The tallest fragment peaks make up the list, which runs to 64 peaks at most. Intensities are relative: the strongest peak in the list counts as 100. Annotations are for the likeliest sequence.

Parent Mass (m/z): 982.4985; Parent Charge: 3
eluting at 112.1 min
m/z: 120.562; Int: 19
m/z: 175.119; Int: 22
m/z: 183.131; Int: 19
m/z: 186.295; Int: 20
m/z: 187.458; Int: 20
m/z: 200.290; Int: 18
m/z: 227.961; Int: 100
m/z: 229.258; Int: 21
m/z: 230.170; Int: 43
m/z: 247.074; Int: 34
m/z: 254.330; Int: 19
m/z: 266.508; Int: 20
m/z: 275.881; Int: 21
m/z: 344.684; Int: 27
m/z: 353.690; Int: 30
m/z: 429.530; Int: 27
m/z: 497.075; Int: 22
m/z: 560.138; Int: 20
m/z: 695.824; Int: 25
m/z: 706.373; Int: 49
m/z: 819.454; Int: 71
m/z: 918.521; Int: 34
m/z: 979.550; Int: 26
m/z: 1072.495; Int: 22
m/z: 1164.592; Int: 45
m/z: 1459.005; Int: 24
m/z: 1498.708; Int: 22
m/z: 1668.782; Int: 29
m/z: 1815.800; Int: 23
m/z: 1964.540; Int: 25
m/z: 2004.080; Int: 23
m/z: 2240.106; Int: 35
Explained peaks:
y1 175.12
intact tag 230.17
b4 706.37
b5 819.45
b6 918.52
y8 1072.50
b8 1164.59
y12 1498.71
y14 1668.78
y19 2240.11
Likeliest peptide: (tmt)-NFNTLVMDLLGPSLEDLFNFC(cam)TR 90%
Calculated monoisotopic mass: 2944.4666 Da; Mass error: +2.4 ppm; Explained intensity: 39%; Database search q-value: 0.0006; Order taken from the database: N1-T4, M7-D8, L10-G11, P12-E15, D16-T22

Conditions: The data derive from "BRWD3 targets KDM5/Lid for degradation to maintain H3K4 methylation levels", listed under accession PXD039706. The sample analysed here came from Drosophila melanogaster. Sample details: material: embryos; time: 18-24 h after egg laying; extract: anti-HA immunoprecipitation; mixed conditions: BRWD3-HA IP and Oregon-R control IP, 3 replicates each. Cleavage enzyme: trypsin. Measured on Orbitrap Fusion (HCD).